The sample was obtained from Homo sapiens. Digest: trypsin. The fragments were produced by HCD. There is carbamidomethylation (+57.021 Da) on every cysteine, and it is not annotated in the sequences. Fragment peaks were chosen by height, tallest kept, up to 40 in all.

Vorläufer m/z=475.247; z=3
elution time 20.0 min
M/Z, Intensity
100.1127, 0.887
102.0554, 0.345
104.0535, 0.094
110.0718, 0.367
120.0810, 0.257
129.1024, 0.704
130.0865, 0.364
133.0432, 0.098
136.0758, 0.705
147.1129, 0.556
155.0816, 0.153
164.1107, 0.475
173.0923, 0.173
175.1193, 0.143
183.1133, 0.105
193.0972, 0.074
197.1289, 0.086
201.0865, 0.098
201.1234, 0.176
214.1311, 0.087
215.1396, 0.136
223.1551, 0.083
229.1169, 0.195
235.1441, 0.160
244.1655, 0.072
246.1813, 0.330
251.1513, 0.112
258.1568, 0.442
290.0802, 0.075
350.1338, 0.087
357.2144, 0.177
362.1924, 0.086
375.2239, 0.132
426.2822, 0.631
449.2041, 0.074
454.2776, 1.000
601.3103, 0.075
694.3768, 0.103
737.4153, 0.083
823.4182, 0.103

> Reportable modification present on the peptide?
Yes; oxidation on M5.

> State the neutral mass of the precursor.
Applying (m/z − 1.00728) × 3 yields 1422.719 Da.

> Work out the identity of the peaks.
454.2776 = b4 | 136.0758 = Y immonium | 129.1024 = y1-H2O | 426.2822 = a4 | 147.1129 = y1 | 258.1568 = b2 | 130.0865 = y1-NH3 | 102.0554 = E immonium | 246.1813 = y2 | 229.1169 = int VE | 357.2144 = y3-H2O | 201.1234 = int VE-CO | 375.2239 = y3 | 694.3768 = y6 | 823.4182 = y7 | 104.0535 = M immonium | 350.1338 = int EGY | 197.1289 = int PV | 601.3103 = b5 | 449.2041 = int EGYV

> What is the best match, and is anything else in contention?
RTPVM(+15.99)EGYVEVK [99%]

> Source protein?
Lysyl oxidase homolog 2 (LOXL2, Q9Y4K0), residues 198 to 209.

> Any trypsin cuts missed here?
It contains 1, located after R1.